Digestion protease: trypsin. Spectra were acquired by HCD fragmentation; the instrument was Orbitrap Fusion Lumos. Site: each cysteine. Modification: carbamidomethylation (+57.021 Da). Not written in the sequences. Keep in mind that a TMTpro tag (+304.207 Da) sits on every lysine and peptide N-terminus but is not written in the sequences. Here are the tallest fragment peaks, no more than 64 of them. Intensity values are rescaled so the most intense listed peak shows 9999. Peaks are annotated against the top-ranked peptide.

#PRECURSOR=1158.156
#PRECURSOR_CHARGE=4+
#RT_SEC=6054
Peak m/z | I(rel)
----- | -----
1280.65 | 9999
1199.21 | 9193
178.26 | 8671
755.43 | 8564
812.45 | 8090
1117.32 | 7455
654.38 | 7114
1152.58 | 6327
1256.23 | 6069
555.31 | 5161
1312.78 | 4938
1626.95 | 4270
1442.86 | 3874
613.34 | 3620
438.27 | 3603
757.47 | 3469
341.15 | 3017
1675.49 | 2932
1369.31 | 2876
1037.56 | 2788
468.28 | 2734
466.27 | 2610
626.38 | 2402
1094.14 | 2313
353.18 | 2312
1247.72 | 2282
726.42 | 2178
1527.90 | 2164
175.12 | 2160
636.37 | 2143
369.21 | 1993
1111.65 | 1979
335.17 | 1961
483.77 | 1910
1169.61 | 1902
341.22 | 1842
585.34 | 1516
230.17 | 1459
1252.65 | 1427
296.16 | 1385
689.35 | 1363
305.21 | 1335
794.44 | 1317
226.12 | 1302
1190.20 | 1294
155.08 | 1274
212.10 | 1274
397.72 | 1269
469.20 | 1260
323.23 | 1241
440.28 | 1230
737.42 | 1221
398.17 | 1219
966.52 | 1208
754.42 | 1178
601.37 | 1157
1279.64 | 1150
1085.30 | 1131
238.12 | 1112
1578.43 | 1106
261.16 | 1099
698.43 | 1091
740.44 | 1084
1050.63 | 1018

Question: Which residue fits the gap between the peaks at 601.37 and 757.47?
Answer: Subtraction gives 156.10, which matches the residue mass of arginine (R) (156.10).

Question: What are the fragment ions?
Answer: y1 175.12; y5 601.37; y6 757.47; y16 2+ 1050.63; y17 2+ 1094.14; y19 2+ 1199.21; y20 2+ 1256.23; y21 2+ 1312.78; y22 2+ 1369.31; y23 2+ 1442.86; y25 2+ 1527.90; y26 2+ 1578.43; y27 2+ 1626.95; y28 2+ 1675.49; y28 3+ 1117.32; b1 468.28; b2 555.31; b3 654.38; b4 755.43; b5 812.45; b7 966.52; b8 1037.56; b9 1152.58; b10 1280.65; y6-NH3 740.44; y19-H2O 2+ 1190.20; y20-NH3 2+ 1247.72; b3-H2O 636.37; b4-H2O 737.42; b5-H2O 794.44; a1 440.28; a3 626.38; a10 1252.65; internal-GP 155.08; internal-NP 212.10; internal-QP 226.12; internal-IF 261.16; internal-PPT 296.16; internal-DQP 341.15; internal-IIN 341.22; internal-PPTG 353.18; internal-PTGI 369.21; internal-IINP 438.27; internal-PPTGI 466.27; internal-PGADQ 469.20; internal-PPTGIF 613.34; cleaved tag 305.21

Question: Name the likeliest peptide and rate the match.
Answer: YSVTGPGADQPPTGIFIINPISGQLSVTKPLDRELIAR
How sure: almost certain, 99%

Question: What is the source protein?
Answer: Cadherin-2 (Cdh2, P15116), residues 195 to 232.

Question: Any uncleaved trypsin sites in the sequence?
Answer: The count is 1, after R33.

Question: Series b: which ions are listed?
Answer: b1, b2, b3, b4, b5, b7, b8, b9 and b10.